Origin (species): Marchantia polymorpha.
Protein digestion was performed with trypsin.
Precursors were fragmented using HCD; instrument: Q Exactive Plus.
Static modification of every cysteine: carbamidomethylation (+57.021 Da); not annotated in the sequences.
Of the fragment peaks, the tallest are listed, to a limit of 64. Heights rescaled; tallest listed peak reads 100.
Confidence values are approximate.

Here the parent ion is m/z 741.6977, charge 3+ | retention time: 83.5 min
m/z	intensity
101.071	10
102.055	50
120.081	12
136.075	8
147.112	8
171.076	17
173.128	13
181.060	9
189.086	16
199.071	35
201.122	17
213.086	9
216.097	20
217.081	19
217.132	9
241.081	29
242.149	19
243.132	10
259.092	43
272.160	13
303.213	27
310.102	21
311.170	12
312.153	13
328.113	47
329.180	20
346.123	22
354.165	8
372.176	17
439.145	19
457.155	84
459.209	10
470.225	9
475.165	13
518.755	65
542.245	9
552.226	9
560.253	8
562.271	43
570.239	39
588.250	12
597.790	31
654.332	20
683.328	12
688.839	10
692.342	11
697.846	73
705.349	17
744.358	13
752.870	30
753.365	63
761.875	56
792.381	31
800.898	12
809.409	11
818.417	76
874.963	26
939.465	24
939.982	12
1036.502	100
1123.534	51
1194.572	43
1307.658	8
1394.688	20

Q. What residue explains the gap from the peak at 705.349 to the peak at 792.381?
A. The spacing comes out at 87.032. That corresponds to serine (S), residue mass 87.032.

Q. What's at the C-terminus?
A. Lysine, i.e. K.

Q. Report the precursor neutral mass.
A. By the relation M = (m/z − 1.00728) × 3, M is 2222.071 Da.

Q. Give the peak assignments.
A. 147.112 y(1); 303.213 y(2); 705.349 y(6); 792.381 y(7); 470.225 y(8)++; 1036.502 y(9); 518.755 y(9)++; 1123.534 y(10); 562.271 y(10)++; 1194.572 y(11); 597.790 y(11)++; 1307.658 y(12); 654.332 y(12)++; 1394.688 y(13); 697.846 y(13)++; 761.875 y(14)++; 818.417 y(15)++; 874.963 y(16)++; 217.081 b(2); 346.123 b(3); 475.165 b(4); 588.250 b(5); 688.839 y(13)-H2O++; 752.870 y(14)-H2O++; 753.365 y(14)-NH3++; 809.409 y(15)-H2O++; 199.071 b(2)-H2O; 328.113 b(3)-H2O; 457.155 b(4)-H2O; 570.239 b(5)-H2O; 683.328 b(6)-H2O; 102.055 a(1); 189.086 a(2); 560.253 a(5); 173.128 internal SL-CO; 201.122 internal SL; 216.097 internal QS; 241.081 internal EE-H2O; 242.149 internal LQ; 243.132 internal EL; 259.092 internal EE; 272.160 internal SLA; 311.170 internal LQS-H2O; 329.180 internal LQS; 354.165 internal EEL-H2O; 372.176 internal EEL; 459.209 internal SEEL; 101.071 Imm-Q; 120.081 Imm-F

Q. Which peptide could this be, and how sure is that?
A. ESEELLQSLASPFSGETDRK
ID confidence: secure

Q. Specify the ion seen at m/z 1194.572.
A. You are looking at y(11) at m/z 1194.572, which corresponds to the last 11 residues (ASPFSGETDRK), charge 1+.

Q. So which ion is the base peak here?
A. For m/z 1036.502, the assignment is y(9): the last 9 residues (PFSGETDRK), charge 1+.

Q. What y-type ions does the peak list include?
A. y1, y2, y6, y7, y8, y9, y10, y11, y12, y13, y14, y15 and y16.